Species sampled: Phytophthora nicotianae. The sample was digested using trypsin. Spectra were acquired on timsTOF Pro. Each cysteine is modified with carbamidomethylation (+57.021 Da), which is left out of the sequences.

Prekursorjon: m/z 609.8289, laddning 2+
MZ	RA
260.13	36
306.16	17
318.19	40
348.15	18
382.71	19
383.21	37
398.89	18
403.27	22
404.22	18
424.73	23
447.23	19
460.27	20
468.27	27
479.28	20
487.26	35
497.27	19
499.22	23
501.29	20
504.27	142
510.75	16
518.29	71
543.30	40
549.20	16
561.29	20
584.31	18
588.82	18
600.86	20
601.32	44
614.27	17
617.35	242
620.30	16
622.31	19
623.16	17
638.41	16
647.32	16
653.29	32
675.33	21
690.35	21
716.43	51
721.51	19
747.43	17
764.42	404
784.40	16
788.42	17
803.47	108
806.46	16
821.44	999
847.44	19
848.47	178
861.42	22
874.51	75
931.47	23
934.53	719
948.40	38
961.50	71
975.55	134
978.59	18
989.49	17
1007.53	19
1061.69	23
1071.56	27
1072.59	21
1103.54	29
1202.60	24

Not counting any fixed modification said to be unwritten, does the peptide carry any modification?
No modifications to list.

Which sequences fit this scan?
* GWTASVVGNISK (99%)

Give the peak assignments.
* 479.28 = y10-H2O^2
* 518.29 = y5
* 601.32 = p-NH3^2
* 617.35 = y6
* 716.43 = y7
* 803.47 = y8
* 874.51 = y9
* 975.55 = y10

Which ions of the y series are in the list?
y5, y6, y7, y8, y9 and y10.

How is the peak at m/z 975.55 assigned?
Peak m/z 975.55 -> y10: the last 10 residues (TASVVGNISK), charge 1+.